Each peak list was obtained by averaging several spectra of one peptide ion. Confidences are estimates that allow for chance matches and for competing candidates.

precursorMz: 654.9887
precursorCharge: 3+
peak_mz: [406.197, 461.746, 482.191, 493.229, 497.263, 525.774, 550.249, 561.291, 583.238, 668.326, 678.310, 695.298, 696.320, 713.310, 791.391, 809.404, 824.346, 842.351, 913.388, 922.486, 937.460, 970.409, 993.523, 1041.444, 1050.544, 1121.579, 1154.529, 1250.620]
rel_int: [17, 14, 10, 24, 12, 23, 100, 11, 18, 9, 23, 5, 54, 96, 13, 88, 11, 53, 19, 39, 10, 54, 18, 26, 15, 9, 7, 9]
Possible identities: {"SEGHATIILAGAEYGSGSSR": 0.99}
Calculated mass: 1961.9443 Da; Share of listed intensity explained: 99%
Fragment matches: {"y4": 406.197, "b9^2": 461.746, "b5": 482.191, "y5": 493.229, "b10^2": 497.263, "b11^2": 525.774, "y6": 550.249, "b12^2": 561.291, "b6": 583.238, "a7": 668.326, "b7-H2O": 678.310, "y7-H2O": 695.298, "b7": 696.320, "y7": 713.310, "b8-H2O": 791.391, "b8": 809.404, "y8-H2O": 824.346, "y8": 842.351, "y9": 913.388, "b9": 922.486, "y10": 970.409, "b10": 993.523, "y11": 1041.444, "b11": 1050.544, "b12": 1121.579, "y12": 1154.529, "b13": 1250.620}

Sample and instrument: Species of origin: Zea mays. For these spectra the fragmentation method was CID.